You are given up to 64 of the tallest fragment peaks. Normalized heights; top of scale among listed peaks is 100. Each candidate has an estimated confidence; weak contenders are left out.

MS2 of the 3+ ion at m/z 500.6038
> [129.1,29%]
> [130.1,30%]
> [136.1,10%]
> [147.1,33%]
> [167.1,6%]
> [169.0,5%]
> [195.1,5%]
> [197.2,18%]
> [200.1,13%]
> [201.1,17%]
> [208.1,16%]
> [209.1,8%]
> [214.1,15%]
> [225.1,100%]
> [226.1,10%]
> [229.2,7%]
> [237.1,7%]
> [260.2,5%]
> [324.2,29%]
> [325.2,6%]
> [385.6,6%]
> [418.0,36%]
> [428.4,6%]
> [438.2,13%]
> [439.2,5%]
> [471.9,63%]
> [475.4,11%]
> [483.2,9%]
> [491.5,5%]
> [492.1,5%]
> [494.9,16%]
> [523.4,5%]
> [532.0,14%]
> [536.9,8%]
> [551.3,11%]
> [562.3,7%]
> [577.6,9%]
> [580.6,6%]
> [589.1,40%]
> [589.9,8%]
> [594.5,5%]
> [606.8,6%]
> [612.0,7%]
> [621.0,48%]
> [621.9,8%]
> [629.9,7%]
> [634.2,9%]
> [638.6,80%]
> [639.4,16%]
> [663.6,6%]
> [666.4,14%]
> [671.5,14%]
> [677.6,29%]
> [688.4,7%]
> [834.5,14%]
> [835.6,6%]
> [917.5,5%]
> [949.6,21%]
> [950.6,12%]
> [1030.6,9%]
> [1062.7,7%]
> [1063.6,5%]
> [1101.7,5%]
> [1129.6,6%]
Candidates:
  SHVNIDYSRPAIK [99%]
PTMs: none
Formula: C66H106N20O20
Calculated mass: 1498.7892 Da
Bond coverage: 10 of 12
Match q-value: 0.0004
Assignments:
129.1	y1-H2O
130.1	y1-NH3
136.1	Imm-Y
147.1	y1
197.2	a2
225.1	b2
260.2	y2
324.2	b3
418.0	y7^2
428.4	y4
438.2	b4
439.2	b4+i
471.9	y12^3
475.4	y8^2
494.9	precursor-H2O^3
532.0	y9^2
536.9	b9^2
551.3	b5
589.1	y10^2
612.0	b11-H2O^2
621.0	b11^2
638.6	y11^2
666.4	b6
671.5	y6
677.6	b12^2
834.5	y7
835.6	y7+i
949.6	y8
950.6	y8+i
1062.7	y9
1063.6	y9+i

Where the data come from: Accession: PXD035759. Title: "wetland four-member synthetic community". Sample details: organism: Ruminiclostridium cellulolyticum + Desulfovibrio vulgaris + Methanospirillum hungatei + Methanosaeta concilii; strain: H10 + Hildenborough + JF-1 + GP6; material: cells (quad-culture cell pellet); medium: modified VM medium with 10 g/L cellulose. Proteins were subjected to digestion with trypsin. Acquired on LTQ Orbitrap Elite with HCD. Fragments were measured at unit resolution, so match them within 0.5 m/z.